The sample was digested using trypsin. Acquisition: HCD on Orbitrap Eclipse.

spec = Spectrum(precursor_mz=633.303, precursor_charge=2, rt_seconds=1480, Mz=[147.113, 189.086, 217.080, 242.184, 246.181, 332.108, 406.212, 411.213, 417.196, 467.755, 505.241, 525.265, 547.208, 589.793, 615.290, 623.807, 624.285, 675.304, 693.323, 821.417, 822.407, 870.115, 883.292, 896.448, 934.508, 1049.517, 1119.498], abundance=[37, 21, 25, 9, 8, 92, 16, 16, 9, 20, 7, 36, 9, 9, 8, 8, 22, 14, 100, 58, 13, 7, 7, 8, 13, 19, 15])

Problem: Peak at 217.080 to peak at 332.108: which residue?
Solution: With a residue mass of 115.027, aspartate (D) matches the gap of 115.028.

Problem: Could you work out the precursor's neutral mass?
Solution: 1264.591 Da, which is the difference m/z − 1.00728 multiplied by 2.

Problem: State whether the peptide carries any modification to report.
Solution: Affirmative: carbamidomethylation on C9.

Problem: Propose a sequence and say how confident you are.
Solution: SEDLKGTEC[Carbamidomethyl]VK (99%)

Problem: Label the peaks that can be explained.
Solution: y(1)+ at 147.113; a(2)+ at 189.086; b(2)+ at 217.080; int LK at 242.184; y(2)+ at 246.181; b(3)+ at 332.108; y(3)+ at 406.212; y(7)++ at 411.213; y(8)++ at 467.755; y(9)++ at 525.265; y(10)++ at 589.793; y(6)+ at 693.323; y(7)+ at 821.417; y(8)+ at 934.508; b(10)+ at 1119.498

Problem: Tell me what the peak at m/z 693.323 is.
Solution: The annotation at m/z 693.323 is y(6)+, which stands for the last 6 residues (GTECVK), charge 1+.